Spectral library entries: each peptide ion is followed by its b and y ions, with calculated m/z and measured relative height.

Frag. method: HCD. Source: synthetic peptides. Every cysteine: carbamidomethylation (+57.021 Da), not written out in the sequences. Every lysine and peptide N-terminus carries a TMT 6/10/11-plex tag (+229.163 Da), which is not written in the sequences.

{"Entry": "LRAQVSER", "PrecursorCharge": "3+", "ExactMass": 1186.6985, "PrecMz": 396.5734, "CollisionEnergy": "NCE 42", "Mz": [175.119, 250.181, 285.700, 304.162, 343.254, 349.729, 391.194, 399.263, 423.233, 442.779, 490.262, 507.301, 570.393, 618.321, 689.358], "I": [100, 18, 4, 5, 26, 25, 47, 6, 5, 6, 26, 6, 23, 9, 21], "ion": ["y1", "b2++", "b3++", "y2", "b1", "b4++", "y3", "b5++", "y7++", "b6++", "y4", "b7++", "b3", "y5", "y6"]}

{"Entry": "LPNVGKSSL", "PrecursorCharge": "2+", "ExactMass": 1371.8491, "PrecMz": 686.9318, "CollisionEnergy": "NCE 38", "Mz": [343.254, 440.307, 515.808, 534.352, 554.350, 577.869, 621.385, 653.418, 663.424, 710.440, 720.445, 819.514, 933.557, 1030.609], "I": [100, 1, 9, 5, 7, 4, 4, 5, 5, 2, 24, 10, 8, 73], "ion": ["b1", "b2", "y8++", "b6++", "b3", "b7++", "b8++", "b4", "y4", "b5", "y5", "y6", "y7", "y8"]}

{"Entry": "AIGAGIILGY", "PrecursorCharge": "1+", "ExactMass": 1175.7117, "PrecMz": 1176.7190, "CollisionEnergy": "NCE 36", "Mz": [301.207, 414.291, 471.313, 542.350, 599.371, 712.456, 825.540, 938.624, 995.645], "I": [45, 25, 29, 28, 100, 64, 32, 7, 3], "ion": ["b1", "b2", "b3", "b4", "b5", "b6", "b7", "b8", "b9"]}

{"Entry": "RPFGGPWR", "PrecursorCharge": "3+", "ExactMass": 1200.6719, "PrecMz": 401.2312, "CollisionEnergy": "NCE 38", "Mz": [175.119, 193.639, 229.629, 258.140, 315.700, 344.211, 361.198, 372.721, 386.271, 408.711, 421.248, 458.251, 514.287, 515.273, 572.294, 719.362, 744.435, 816.415], "I": [59, 13, 23, 5, 2, 5, 22, 100, 4, 6, 31, 20, 7, 23, 51, 12, 7, 18], "ion": ["y1", "b1++", "y3++", "y4++", "b3++", "b4++", "y2", "b5++", "b1", "y7++", "b6++", "y3", "b7++", "y4", "y5", "y6", "b5", "y7"]}

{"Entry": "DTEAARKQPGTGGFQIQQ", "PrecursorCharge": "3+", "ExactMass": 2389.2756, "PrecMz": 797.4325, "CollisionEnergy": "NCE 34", "Mz": [147.076, 275.135, 345.197, 388.219, 437.235, 446.245, 575.287, 615.864, 646.325, 679.893, 717.362, 728.420, 756.930, 807.454, 835.965, 864.476, 872.986, 873.463, 908.505, 938.010, 1002.039, 1023.550, 1032.511, 1058.581, 1122.610], "I": [100, 45, 65, 8, 8, 10, 25, 10, 10, 28, 5, 3, 5, 5, 8, 28, 3, 5, 3, 43, 97, 5, 3, 15, 8], "ion": ["y1", "y2", "b1", "y3", "b6++", "b2", "b3", "b7++", "b4", "b8++", "b5", "b9++", "b10++", "b11++", "b12++", "b13++", "y14++", "b6", "y15++", "b14++", "b15++", "y17++", "y10", "b16++", "b17++"]}

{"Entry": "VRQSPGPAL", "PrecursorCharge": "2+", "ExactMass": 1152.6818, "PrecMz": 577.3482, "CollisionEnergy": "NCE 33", "Mz": [132.102, 203.139, 300.192, 329.239, 350.719, 357.213, 399.245, 427.756, 454.266, 476.282, 485.340, 511.801, 541.298, 613.398, 700.430, 825.458, 854.505, 1022.594], "I": [3, 2, 33, 6, 11, 6, 4, 22, 42, 36, 6, 100, 8, 5, 18, 7, 18, 4], "ion": ["y1", "y2", "y3", "b1", "b4++", "y4", "b5++", "b6++", "y5", "b7++", "b2", "b8++", "y6", "b3", "b4", "y8", "b6", "b8"]}